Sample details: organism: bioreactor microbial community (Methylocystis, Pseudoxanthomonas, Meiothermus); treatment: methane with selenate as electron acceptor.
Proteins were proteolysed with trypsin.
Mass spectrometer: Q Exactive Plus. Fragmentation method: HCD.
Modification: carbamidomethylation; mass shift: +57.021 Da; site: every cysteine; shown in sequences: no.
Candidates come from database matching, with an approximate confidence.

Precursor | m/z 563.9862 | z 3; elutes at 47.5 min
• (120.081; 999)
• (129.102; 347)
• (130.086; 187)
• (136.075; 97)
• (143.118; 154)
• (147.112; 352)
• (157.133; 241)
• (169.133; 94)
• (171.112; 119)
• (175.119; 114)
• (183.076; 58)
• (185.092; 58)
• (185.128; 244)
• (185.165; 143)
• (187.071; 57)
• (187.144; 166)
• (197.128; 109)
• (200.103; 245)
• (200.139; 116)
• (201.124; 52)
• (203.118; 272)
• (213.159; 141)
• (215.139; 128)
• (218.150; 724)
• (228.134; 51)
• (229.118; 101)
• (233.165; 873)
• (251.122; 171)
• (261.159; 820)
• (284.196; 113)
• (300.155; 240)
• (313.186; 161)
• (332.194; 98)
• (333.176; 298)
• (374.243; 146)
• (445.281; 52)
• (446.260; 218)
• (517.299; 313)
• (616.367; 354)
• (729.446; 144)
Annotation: y1 +K (147.11); y2 +A (218.15); y3 +D (333.18); y4 +L (446.26); y5 +A (517.30); y6 +V (616.37); y7 +L (729.45); b2 +IF (261.16); b3 +L (374.24); b4 +A (445.28); y1-H2O (129.10); y1-NH3 (130.09); y2-H2O (200.14); y2-NH3 (201.12); a2 (233.17); VA-CO internal (143.12); LA-CO internal (157.13); VA internal (171.11); LA internal (185.13); LV-CO internal (185.17); AD internal (187.07); TL-CO internal (187.14); TL-H2O internal (197.13); AQ internal (200.10); LV internal (213.16); TL internal (215.14); LD internal (229.12); LVA internal (284.20); ALD internal (300.16); LAQ internal (313.19); FLA internal (332.19); imm F (120.08)
Plausible peptides:
1. IFLAQADTTLVALDAK (secure)
Mods: none
Mass error: +1.1 ppm
Share of listed intensity explained: 90%
Bonds covered: 10 of 15
Measured neutral mass: 1688.937 Da
Order not shown by the fragments: I1-F2, Q5-T9